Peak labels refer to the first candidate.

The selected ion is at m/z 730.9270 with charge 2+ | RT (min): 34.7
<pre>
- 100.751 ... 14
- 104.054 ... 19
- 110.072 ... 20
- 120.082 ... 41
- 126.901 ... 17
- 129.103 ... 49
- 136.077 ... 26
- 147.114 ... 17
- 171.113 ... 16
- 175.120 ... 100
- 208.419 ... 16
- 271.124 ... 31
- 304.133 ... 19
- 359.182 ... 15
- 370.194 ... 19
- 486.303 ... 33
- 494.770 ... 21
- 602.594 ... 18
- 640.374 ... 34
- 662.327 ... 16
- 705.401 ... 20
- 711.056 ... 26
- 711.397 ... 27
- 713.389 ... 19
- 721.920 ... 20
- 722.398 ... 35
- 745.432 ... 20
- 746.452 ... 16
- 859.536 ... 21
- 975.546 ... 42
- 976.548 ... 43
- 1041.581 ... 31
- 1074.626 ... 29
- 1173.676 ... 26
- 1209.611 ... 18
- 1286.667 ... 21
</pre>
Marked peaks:
  175.120 y1 +R
  486.303 y4 +PTL
  746.452 y6 +FL
  859.536 y7 +L
  1074.626 y9 +SQ
  1173.676 y10 +V
  975.546 b8
  271.124 b2-NH3
  370.194 b3-NH3
  721.920 precursor-H2O 2+
  722.398 precursor-NH3 2+
  104.054 imm. M
  120.082 imm. F
  976.548 b8 13C
Rank 1: MRVSQLFLPTLR (confidence 99%)
Chemical formula: C66H113N19O16S
Monoisotopic mass: 1459.8333 Da
Explained intensity: 50%
Backbone bonds with an ion: 6 of 11
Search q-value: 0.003
Order not shown by the fragments: M1-R2, S4-Q5, F7-L8, P9-L11

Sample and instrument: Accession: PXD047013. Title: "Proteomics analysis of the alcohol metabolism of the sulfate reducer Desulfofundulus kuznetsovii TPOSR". The sample under study is from Desulfofundulus sp. TPOSR. Sample conditions: strain: TPOSR (DSM 110707); genome: GCF_011393055.1; material: cells; treatment: lactate (20 mM) as electron donor; time: mid-exponential phase. Proteins were subjected to digestion with trypsin. Data were collected with HCD fragmentation on Orbitrap Exploris 480.